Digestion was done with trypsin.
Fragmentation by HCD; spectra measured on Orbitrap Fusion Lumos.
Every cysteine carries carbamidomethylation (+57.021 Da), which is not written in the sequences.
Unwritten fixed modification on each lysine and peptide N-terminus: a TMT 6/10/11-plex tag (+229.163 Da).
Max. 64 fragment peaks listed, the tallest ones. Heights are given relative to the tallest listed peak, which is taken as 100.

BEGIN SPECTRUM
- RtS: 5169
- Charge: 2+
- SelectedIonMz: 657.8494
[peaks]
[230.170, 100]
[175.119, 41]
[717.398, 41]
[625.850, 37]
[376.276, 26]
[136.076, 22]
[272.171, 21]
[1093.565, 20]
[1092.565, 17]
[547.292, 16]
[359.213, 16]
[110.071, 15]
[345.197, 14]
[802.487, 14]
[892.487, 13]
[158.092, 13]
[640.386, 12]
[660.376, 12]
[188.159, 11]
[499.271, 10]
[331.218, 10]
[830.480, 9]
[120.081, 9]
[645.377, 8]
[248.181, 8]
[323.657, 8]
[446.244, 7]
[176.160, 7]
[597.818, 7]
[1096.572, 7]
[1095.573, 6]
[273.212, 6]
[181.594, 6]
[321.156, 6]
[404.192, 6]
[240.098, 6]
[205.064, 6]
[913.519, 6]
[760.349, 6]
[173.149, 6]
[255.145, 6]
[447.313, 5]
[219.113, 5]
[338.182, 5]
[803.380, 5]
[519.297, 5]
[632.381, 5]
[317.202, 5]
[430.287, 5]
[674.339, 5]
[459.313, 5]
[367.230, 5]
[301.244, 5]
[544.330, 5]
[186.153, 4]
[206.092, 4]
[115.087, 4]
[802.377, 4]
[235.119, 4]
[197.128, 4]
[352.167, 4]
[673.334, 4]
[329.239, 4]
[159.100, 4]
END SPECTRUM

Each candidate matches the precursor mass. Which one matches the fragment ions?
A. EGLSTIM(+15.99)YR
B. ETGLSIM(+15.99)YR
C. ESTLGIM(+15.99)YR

Candidate C, ESTLGIM(+15.99)YR. b and y ions that find a matching peak: 5 for A, 5 for B and 8 for C.

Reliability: 0.99
Peaks accounted for: 175.119 is y1, 338.182 is y2, 359.213 is b1, 446.244 is b2, 547.292 is b3, 660.376 is b4, 717.398 is b5, 830.480 is b6, 158.092 is y1-NH3, 321.156 is y2-NH3, 892.487 is y8-CH4SO, 913.519 is b7-CH4SO, 331.218 is a1, 519.297 is a3, 632.381 is a4, 802.487 is a6, 625.850 is p-CH4SO²⁺, 136.076 is imm(Y), 230.170 is intact tag